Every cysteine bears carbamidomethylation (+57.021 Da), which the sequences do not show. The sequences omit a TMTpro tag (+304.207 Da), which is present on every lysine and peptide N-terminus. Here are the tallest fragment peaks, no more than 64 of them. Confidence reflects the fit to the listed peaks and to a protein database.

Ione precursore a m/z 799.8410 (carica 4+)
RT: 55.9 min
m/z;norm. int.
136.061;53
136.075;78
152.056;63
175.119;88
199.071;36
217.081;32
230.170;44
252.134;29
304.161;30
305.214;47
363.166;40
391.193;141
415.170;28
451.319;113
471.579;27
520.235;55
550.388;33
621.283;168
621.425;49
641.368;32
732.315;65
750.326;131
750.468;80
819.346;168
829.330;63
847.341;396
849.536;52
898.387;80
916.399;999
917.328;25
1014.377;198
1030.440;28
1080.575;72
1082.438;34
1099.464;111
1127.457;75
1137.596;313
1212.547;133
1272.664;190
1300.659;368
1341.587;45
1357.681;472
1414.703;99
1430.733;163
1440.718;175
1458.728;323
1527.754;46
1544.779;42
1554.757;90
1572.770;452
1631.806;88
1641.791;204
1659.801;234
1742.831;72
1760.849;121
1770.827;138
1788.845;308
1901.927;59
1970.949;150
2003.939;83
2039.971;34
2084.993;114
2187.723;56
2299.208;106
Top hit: RGPNYTSGYGTNSELS[Phospho]NPS[Phospho]ETESER
Probability correct: 98%
Mods: phosphorylation on S16 and phosphorylation on S19
Precursor error: -0.2 ppm
Intensity explained: 75%
Bonds covered: 17 of 24
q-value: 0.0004
Protein: RNA-binding protein FXR1 (Fxr1, Q61584)
Residues: 420-444
Order not shown by the fragments: R1-S7, S16-N17
Fragment matches:
imm(Y): 136.08
y1: 175.12
int(SE-18): 199.07
int(SE): 217.08
y2: 304.16
tag ion: 305.21
y3: 391.19
y4: 520.24
y5: 621.28
y6-18: 732.32
y6: 750.33
y7-98: 819.35
y8-98: 916.40
y7: 917.33
y8: 1014.38
y9-98: 1030.44
b7: 1080.58
b8: 1137.60
a9: 1272.66
b9: 1300.66
b10: 1357.68
a11: 1430.73
b11-18: 1440.72
b11: 1458.73
a12: 1544.78
b12-18: 1554.76
b12: 1572.77
a13: 1631.81
b13-18: 1641.79
b13: 1659.80
a14: 1760.85
b14-18: 1770.83
b14: 1788.85
b15: 1901.93
b16-98: 1970.95
b17-98: 2084.99

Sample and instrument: The sample under study is from Mus musculus. The proteins underwent trypsin digestion. Run on Orbitrap Fusion Lumos.